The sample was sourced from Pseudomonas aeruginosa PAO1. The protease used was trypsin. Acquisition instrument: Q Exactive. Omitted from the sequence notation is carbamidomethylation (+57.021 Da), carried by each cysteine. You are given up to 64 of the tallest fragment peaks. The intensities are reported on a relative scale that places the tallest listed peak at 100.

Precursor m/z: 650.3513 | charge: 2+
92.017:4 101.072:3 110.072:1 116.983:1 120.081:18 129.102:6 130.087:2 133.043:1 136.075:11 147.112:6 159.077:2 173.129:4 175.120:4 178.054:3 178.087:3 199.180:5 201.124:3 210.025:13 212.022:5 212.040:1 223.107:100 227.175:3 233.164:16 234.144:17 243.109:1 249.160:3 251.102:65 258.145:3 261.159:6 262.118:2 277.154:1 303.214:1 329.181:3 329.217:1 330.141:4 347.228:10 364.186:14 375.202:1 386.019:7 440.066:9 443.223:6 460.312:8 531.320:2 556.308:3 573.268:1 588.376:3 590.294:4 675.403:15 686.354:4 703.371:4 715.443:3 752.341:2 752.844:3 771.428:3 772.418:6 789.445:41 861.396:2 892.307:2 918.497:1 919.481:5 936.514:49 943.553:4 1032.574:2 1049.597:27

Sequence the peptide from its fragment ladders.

The neutral mass of the precursor (m/z 650.3513, 2+) is 1298.688 Da.

The y-ion series, read from the C-terminus, with a start of 19.018 (water plus a proton):
y1 147.112: +128.094 = K
y2 234.144: +87.032 = S
y3 347.228: +113.084 = L/I
y4 460.312: +113.084 = L/I
y5 588.376: +128.064 = Q
y6 675.403: +87.027 = S
y7 789.445: +114.042 = N
y8 936.514: +147.069 = F
y9 1049.597: +113.083 = L/I
Subtract the last y ion from the whole peptide (MH+): 250.10 = a gap that fits S + Y (order open)

b series, read from the N-terminus, starting from a proton (1.007):
b2 251.102: +250.095 = a gap that fits S + Y (order open)
b3 364.186: +113.084 = L/I

The steps fix [250.095]LFNSQLLSK, where a mass stands for residues that they leave open. L is written for L/I.

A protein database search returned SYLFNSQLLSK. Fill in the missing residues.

- SY: calculated 250.095, observed 250.095
The whole peptide comes to 1298.687 Da, against 1298.688 measured.

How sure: very high, 99%
Peak labels: imm. Q = 101.072; imm. F = 120.081; y1-H2O = 129.102; y1-NH3 = 130.087; imm. Y = 136.075; y1 = 147.112; int LS-CO = 173.129; int LL-CO = 199.180; int LS = 201.124; a2 = 223.107; int LL = 227.175; int LF-CO = 233.164; y2 = 234.144; int YL-CO = 249.160; b2 = 251.102; int LF = 261.159; int FN = 262.118; int YL = 277.154; int SQL = 329.181; y3-H2O = 329.217; int NSQ = 330.141; y3 = 347.228; b3 = 364.186; int LFN = 375.202; int NSQL = 443.223; y4 = 460.312; y5 = 588.376; y6 = 675.403; y7-H2O = 771.428; y7-NH3 = 772.418; y7 = 789.445; y8-H2O = 918.497; y8-NH3 = 919.481; y8 = 936.514; y9-NH3 = 1032.574; y9 = 1049.597